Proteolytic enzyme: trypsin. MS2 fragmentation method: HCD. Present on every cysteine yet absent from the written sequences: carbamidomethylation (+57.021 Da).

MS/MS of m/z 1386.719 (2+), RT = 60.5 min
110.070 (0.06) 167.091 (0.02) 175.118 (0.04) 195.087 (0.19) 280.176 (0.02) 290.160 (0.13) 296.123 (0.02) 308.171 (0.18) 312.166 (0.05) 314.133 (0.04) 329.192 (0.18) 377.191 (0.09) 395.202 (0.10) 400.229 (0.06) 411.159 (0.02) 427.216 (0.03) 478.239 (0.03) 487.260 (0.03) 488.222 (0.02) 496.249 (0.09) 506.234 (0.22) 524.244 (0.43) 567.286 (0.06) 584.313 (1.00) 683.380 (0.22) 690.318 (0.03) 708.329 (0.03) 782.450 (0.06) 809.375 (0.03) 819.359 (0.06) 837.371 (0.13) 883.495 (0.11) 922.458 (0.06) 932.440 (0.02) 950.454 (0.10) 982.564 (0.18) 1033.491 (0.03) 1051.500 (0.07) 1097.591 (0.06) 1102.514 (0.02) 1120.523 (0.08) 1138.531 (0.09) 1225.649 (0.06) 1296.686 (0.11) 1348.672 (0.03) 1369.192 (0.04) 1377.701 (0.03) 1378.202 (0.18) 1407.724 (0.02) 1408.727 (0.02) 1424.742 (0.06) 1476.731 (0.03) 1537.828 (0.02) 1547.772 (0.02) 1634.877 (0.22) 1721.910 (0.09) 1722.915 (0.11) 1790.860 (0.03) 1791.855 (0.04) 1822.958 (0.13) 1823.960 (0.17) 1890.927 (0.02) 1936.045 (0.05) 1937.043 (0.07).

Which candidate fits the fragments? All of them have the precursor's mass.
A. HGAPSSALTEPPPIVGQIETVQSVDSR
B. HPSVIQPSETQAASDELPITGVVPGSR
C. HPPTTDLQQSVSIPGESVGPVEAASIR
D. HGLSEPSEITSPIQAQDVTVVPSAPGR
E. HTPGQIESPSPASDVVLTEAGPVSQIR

D. Number of matched b and y ions: 2 for A, 3 for B, 1 for C, 31 for D and 1 for E.

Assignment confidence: 0.99
Identified fragments:
m/z 110.07: immonium H
m/z 167.09: a2
m/z 175.12: y1
m/z 195.09: b2
m/z 280.18: a3
m/z 290.16: b3-H2O
m/z 296.12: internal SEP-H2O
m/z 308.17: b3
m/z 312.17: y3-NH3
m/z 314.13: internal SEP
m/z 329.19: y3
m/z 377.19: b4-H2O
m/z 395.20: b4
m/z 400.23: y4
m/z 427.22: internal LSEP
m/z 487.26: y5
m/z 496.25: a5
m/z 506.23: b5-H2O
m/z 524.24: b5
m/z 567.29: y6-NH3
m/z 584.31: y6
m/z 683.38: y7
m/z 690.32: b7-H2O
m/z 708.33: b7
m/z 782.45: y8
m/z 809.38: a8
m/z 819.36: b8-H2O
m/z 837.37: b8
m/z 883.50: y9
m/z 922.46: a9
m/z 932.44: b9-H2O
m/z 950.45: b9
m/z 982.56: y10
m/z 1033.49: b10-H2O
m/z 1051.50: b10
m/z 1097.59: y11
m/z 1120.52: b11-H2O
m/z 1138.53: b11
m/z 1225.65: y12
m/z 1296.69: y13
m/z 1348.67: b13
m/z 1377.70: p-H2O++
m/z 1378.20: p-NH3++
m/z 1407.72: y14-NH3
m/z 1408.73: y14-NH3 13C
m/z 1424.74: y14
m/z 1476.73: b14
m/z 1537.83: y15
m/z 1547.77: b15
m/z 1634.88: y16
m/z 1721.91: y17
m/z 1722.92: y17 13C
m/z 1790.86: b17
m/z 1791.86: b17 13C
m/z 1822.96: y18
m/z 1823.96: y18 13C
m/z 1936.05: y19
m/z 1937.04: y19 13C